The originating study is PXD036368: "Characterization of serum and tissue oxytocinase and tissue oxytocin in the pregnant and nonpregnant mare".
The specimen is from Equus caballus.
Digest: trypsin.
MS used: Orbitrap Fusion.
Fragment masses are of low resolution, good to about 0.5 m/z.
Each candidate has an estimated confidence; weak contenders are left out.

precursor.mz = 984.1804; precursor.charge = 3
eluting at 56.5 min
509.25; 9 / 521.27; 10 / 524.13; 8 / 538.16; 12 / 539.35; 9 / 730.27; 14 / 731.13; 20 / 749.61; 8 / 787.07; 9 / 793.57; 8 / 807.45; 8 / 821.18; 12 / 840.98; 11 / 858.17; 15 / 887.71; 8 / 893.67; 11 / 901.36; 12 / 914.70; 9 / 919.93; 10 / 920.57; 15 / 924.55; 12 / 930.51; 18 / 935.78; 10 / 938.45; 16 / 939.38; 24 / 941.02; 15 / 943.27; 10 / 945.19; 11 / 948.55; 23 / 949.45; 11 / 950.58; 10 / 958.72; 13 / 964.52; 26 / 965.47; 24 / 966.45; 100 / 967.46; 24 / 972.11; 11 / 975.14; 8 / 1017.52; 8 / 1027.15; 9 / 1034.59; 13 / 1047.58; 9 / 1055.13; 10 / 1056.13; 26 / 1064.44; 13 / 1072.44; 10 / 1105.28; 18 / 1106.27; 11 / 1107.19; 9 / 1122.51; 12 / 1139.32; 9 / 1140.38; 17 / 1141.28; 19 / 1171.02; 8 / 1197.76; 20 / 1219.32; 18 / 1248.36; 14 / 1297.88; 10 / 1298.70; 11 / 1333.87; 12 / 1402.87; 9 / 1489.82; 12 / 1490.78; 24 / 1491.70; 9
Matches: {"VGDALTLAVGHLDDLPGALSN[Deamidated]LSDLHAHK": 0.95}
PTMs: deamidation on N21 | Calculated monoisotopic mass: 2949.5196 Da | Error: -0.1 ppm | Cleavages seen: 12 of 28 | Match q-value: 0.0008 | Observed mass: 2949.519 Da | Residues whose order the peaks leave open: V1-L5, A8-V9, G10-H11, L12-L15, P16-L19, S23-H26, A27-H28
Peak annotations: 731.13 -> y14++; 807.45 -> y7; 920.57 -> y8; 958.72 -> b20++; 1034.59 -> b11; 1056.13 -> y20++; 1072.44 -> b22++; 1122.51 -> y10; 1141.28 -> y22++; 1197.76 -> y23++; 1248.36 -> y24++; 1298.70 -> b26++; 1402.87 -> b28++; 1490.78 -> b15; 1491.70 -> b15 M+1